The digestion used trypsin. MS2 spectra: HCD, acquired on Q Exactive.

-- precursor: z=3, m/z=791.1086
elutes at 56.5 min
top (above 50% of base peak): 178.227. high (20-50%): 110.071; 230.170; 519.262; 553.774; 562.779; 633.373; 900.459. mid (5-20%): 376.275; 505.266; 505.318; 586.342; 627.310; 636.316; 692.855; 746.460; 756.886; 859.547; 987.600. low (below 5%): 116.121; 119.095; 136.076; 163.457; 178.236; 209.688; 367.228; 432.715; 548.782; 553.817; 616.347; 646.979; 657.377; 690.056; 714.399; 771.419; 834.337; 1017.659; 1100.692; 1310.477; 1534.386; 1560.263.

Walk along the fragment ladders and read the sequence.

Precursor m/z 791.1086, charge 3+, neutral mass 2370.304 Da.

The y ions, taken from the C-terminus, build up from water plus a proton (19.018):
y1 376.275: +357.257 = K(+229.16)
y2 505.318: +129.043 = E
y3 633.373: +128.055 = Q
y4 746.460: +113.087 = L/I
y5 859.547: +113.087 = L/I
y6 987.600: +128.053 = Q
y7 1100.692: +113.092 = L/I
Whole peptide (MH+) minus the last y ion: 1270.62 = a gap, not read here

b fragments, read from the N-terminus, starting with one proton (1.007):
b? 586.342: +585.335 = a gap, not read here
b? 657.377: +71.035 = A
b? 714.399: +57.022 = G
b? 771.419: +57.020 = G
b? 900.459: +129.040 = E

Between the cleavages of b 900.459 and y 1100.692, by the precursor mass: 371.17 = a gap, not read here

Reading, N- to C-terminus: <gap 585.335>AGGE<gap 371.17>LQLLQEK(+229.16) (unresolved stretches are given as masses). Leu and Ile weigh the same, so both are written L.

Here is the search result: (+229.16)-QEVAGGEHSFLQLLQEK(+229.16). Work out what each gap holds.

Gap 585.335 -> (+229.16)-QEV (585.333)
Gap 371.17 -> HSF (371.159)
The peptide's calculated mass is 2370.295 Da.

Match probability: 0.99
Peak annotations:
  900.459 b7
  553.774 b9-18^2+
  562.779 b9^2+
  519.262 b8^2+
  110.071 Imm-H
  633.373 y3
  230.170 tag ion
  505.318 y2
  627.310 b10-18^2+
  692.855 b11^2+
  746.460 y4
  376.275 y1
  636.316 b10^2+
  859.547 y5
  756.886 b12^2+
  586.342 b3
  987.600 y6
  771.419 b6
  714.399 b5
  657.377 b4
  1100.692 y7
  616.347 y3-17